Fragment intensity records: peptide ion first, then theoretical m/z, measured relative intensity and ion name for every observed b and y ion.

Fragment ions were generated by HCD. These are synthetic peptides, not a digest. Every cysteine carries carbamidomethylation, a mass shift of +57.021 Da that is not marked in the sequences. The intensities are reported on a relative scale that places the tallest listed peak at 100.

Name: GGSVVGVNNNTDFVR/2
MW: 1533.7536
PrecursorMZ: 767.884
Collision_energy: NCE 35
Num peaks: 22
115.050 2 b2
175.119 34 y1
202.082 38 b3
274.187 10 y2
301.151 47 b4
400.219 4 b5
421.256 53 y3
457.241 4 b6
490.233 1 y8++
536.283 9 y4
539.767 1 y9++
556.309 1 b7
568.278 1 y10++
617.812 1 y11++
637.330 10 y5
751.373 10 y6
865.416 16 y7
979.459 52 y8
1078.528 16 y9
1135.549 100 y10
1234.617 38 y11
1333.686 1 y12

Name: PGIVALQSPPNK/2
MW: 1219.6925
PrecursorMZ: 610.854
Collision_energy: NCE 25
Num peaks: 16
147.113 32 y1
155.081 67 b2
268.166 80 b3
358.208 11 y3
367.234 70 b4
438.271 35 b5
455.261 82 y4
542.293 52 y5
551.355 22 b6
670.352 41 y6
679.414 25 b7
766.446 39 b8
783.436 45 y7
854.473 100 y8
953.541 61 y9
1123.647 16 y11

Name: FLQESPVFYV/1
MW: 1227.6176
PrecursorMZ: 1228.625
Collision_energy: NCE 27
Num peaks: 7
389.218 22 b3
428.218 21 y3
605.293 37 b5
624.339 100 y5
711.371 16 y6
801.414 31 b7
948.483 15 b8

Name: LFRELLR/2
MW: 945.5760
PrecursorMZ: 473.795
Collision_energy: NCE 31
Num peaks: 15
175.119 100 y1
261.160 10 b2
273.655 1 b4++
288.203 9 y2
330.197 3 b5++
343.719 13 y5++
386.739 1 b6++
401.287 21 y3
417.253 30 y6++
417.261 30 b3
530.330 40 y4
546.303 19 b4
659.388 49 b5
686.431 2 y5
772.472 63 b6

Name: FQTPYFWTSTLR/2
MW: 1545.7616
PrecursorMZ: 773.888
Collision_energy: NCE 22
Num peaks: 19
175.119 1 y1
276.134 59 b2
377.182 47 b3
389.251 1 y3
476.283 5 y4
537.274 1 y8++
577.330 9 y5
585.801 19 y9++
636.325 42 y10++
637.298 2 b5
700.354 2 y11++
763.410 14 y6
784.366 3 b6
910.478 9 y7
970.446 1 b7
1071.493 1 b8
1073.542 4 y8
1170.594 100 y9
1271.642 58 y10

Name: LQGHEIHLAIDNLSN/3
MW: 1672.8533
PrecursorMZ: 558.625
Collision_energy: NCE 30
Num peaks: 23
133.061 88 y1
220.093 37 y2
242.150 9 b2
283.140 32 b5++
299.171 2 b3
333.177 1 y3
408.212 6 b7++
436.230 3 b4
464.754 11 b8++
500.272 32 b9++
556.814 16 b10++
614.328 41 b11++
671.349 100 b12++
678.357 5 b6
688.352 1 y12++
727.891 23 b13++
771.407 8 b14++
815.416 6 b7
928.500 5 b8
999.537 6 b9
1112.621 3 b10
1227.648 2 b11
1341.691 2 b12